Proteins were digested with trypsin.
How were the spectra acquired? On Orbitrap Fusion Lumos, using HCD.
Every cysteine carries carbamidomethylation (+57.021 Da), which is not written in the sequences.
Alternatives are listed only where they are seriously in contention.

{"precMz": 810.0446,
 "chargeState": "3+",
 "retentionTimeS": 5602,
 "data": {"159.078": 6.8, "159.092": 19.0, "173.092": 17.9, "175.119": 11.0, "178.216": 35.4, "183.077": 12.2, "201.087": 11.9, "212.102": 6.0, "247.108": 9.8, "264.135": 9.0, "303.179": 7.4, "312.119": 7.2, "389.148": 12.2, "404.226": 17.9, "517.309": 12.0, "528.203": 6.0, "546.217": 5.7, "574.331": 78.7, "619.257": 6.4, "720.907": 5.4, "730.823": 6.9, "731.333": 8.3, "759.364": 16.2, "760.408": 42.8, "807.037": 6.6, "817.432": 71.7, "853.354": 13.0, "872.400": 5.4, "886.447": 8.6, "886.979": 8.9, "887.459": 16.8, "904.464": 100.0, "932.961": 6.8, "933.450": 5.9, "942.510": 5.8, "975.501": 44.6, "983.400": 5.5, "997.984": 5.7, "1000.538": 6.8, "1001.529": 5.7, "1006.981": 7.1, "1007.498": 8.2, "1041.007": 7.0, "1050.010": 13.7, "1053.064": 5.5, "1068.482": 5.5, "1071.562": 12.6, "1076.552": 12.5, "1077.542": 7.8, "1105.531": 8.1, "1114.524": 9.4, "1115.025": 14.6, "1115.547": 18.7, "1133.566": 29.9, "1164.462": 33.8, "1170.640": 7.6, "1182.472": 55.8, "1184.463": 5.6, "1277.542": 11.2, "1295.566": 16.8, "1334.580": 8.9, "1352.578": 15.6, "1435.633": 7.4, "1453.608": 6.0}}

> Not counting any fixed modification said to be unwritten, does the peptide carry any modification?
None to report.

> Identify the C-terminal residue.
That is arginine (R).

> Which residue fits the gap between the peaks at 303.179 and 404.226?
The observed gap, 101.047, agrees with the residue mass of threonine (T), 101.048.

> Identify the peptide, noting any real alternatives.
EAESFMRTDDIGTASGWGLTQR, probability 0.99

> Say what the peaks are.
159.08 -> int GT; 159.09 -> immonium W; 173.09 -> a2; 175.12 -> y1; 183.08 -> b2-H2O; 201.09 -> b2; 303.18 -> y2; 312.12 -> b3-H2O; 404.23 -> y3; 517.31 -> y4; 546.22 -> b5-H2O; 574.33 -> y5; 760.41 -> y6; 817.43 -> y7; 886.45 -> y8-H2O; 904.46 -> y8; 932.96 -> y17^2; 975.50 -> y9; 997.98 -> y18-NH3^2; 1041.01 -> y19-H2O^2; 1050.01 -> y19^2; 1076.55 -> y10; 1105.53 -> y20-H2O^2; 1114.52 -> y20^2; 1115.03 -> y20^2 M+1; 1133.57 -> y11; 1164.46 -> b10-H2O; 1182.47 -> b10; 1277.54 -> b11-H2O; 1295.57 -> b11; 1334.58 -> b12-H2O; 1352.58 -> b12

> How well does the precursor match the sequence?
Compared with the calculated m/z (810.0448), the error amounts to -0.2 ppm.